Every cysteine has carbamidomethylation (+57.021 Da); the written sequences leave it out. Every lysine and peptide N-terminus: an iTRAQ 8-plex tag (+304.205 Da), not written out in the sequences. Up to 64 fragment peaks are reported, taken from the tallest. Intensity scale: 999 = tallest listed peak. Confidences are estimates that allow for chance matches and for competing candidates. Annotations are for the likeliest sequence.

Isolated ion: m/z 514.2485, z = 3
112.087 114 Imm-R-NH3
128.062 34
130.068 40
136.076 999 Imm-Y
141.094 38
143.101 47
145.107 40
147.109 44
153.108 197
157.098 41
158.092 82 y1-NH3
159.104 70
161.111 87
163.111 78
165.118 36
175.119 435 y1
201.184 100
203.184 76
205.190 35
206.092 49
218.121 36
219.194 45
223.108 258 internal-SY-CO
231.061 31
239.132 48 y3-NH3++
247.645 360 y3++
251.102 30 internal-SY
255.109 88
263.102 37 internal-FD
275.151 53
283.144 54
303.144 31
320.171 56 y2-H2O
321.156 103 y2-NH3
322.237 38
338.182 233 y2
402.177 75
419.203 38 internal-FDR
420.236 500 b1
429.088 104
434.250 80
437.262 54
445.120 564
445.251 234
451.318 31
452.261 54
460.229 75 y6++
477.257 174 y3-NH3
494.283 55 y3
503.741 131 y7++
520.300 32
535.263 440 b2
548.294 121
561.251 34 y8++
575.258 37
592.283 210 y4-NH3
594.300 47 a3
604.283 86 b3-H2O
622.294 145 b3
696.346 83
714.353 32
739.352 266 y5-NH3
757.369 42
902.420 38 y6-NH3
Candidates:
- DDSYFDRYR 99%
Mods: only the fixed ones; Chemical formula: C61[13C]7H97N18[15N]O22; Explained intensity: 63%; Cleavages seen: 6 of 8; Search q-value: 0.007; Precursor neutral mass: 1539.724 Da; Order taken from the database: Y4-D6

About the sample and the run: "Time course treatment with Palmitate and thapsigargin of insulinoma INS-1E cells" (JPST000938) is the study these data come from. The sample originates from Rattus rattus. Proteins were proteolysed with trypsin. Data were collected with HCD fragmentation on LTQ Orbitrap Velos.